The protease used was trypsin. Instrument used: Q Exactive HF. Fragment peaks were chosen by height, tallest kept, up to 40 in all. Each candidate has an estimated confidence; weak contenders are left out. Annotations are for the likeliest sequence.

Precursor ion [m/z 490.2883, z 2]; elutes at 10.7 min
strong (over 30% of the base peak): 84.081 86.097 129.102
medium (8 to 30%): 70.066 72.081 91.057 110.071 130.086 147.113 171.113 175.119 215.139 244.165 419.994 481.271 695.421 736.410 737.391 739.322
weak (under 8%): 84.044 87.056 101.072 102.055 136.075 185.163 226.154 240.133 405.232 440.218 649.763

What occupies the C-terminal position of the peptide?
Lysine, symbol K.

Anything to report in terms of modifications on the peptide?
Nope.

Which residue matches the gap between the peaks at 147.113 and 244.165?
Observed difference: 97.052. Matching residue: proline (P). Residue mass: 97.053.

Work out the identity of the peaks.
y(1) (147.113), y(2) (244.165), y(6) (695.421), y(7)++ (405.232), b(2) (171.113), b(7) (736.410), y(1)-H2O (129.102), y(1)-NH3 (130.086), y(2)-H2O (226.154), immonium P (70.066), immonium K-NH3 (84.081), immonium L/I (86.097), immonium N (87.056)

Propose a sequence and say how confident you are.
LGNPRPTPK (prob. 98%)